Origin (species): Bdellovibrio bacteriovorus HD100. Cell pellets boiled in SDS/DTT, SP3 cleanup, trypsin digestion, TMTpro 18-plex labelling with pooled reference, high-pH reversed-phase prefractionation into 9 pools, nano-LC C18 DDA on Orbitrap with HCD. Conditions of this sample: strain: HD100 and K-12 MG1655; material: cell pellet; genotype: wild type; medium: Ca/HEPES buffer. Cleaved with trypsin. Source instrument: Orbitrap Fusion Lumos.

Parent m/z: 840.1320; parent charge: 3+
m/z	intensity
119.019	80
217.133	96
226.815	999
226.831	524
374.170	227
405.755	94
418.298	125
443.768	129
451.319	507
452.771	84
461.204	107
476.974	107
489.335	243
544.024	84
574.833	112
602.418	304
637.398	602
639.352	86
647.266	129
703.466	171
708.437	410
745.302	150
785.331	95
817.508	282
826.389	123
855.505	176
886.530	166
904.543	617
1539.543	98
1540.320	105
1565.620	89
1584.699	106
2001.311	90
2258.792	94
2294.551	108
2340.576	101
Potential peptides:
1) [TMTpro]-LALTNSPFEASDLFAWK[TMTpro] (0.99)
Elemental formula: C106[13C]14H182N22[15N]4O32
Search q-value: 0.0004
Protein: Putative cyclic beta-1,2-glucan modification protein (Bd1673, Q6MMF9)
Protein positions: 76-92
Organism: Bdellovibrio bacteriovorus
Residues the ladder does not order: P7-L13
Annotation: [(374.17, "int. PFE"), (418.30, "b1"), (451.32, "y1"), (461.20, "int. SPFE"), (489.34, "b2"), (602.42, "b3"), (637.40, "y2"), (647.27, "int. PFEASD"), (703.47, "b4"), (708.44, "y3"), (817.51, "b5"), (855.51, "y4"), (886.53, "b6-H2O"), (904.54, "b6")]